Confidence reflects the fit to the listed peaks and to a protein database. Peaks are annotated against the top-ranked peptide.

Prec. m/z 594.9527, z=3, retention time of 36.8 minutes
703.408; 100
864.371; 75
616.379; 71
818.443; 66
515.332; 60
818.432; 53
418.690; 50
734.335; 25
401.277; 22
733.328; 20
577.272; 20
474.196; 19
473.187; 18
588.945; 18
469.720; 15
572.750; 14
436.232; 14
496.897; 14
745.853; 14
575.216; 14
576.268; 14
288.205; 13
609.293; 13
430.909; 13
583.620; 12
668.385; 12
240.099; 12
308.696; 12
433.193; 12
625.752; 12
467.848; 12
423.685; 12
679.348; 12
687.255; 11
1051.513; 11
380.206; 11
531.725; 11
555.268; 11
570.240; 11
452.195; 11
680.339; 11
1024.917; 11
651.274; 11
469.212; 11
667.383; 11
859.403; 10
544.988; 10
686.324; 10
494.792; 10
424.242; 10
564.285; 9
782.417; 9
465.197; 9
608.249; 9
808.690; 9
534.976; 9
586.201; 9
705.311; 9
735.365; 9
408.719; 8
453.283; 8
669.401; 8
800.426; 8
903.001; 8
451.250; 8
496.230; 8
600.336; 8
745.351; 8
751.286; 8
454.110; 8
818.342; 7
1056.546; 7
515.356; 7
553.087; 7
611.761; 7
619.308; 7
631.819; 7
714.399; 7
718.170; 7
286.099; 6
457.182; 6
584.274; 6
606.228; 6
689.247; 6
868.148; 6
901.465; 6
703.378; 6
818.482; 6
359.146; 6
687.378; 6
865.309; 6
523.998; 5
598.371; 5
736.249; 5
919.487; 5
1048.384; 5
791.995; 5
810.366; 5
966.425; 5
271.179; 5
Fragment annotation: 288.205: y2, 515.332: y4, 616.379: y5, 308.696: y5++, 703.408: y6, 818.432: y7, 919.487: y8, 733.328: b6, 864.371: b7, 271.179: y2-NH3, 598.371: y5-H2O, 800.426: y7-H2O, 901.465: y8-H2O, 451.250: y8-H2O++, 380.206: b3-H2O, 423.685: b7-H2O++, 531.725: b9-H2O++, 625.752: b11-H2O++, 588.945: parent-H2O+++
Sequence: FLHYGDMTDSTNLIR
Certainty: high, 99%
Precursor error: -2.5 ppm
Explained intensity: 36%
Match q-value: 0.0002
Protein match: GDP-mannose 4,6-dehydratase (gmd, A0A0H3C5Y5)
Protein positions: 64-78
Specificity: one end was not made by the enzyme
Residues the ladder does not order: F1-D6, N12-L13, I14-R15

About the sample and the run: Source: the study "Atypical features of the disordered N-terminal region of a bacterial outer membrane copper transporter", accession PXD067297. The sample was taken from Caulobacter vibrioides NA1000. Periplasmic/OM extraction with Zwittergent, FASP digestion with trypsin or trypsin/Glu-C, nanoElute C18 column, timsTOF Pro PASEF, Mascot search. Experimental condition: strain: NA1000; medium: PYE. The peptides result from digestion with trypsin. The experiment used timsTOF Pro as its mass spectrometer.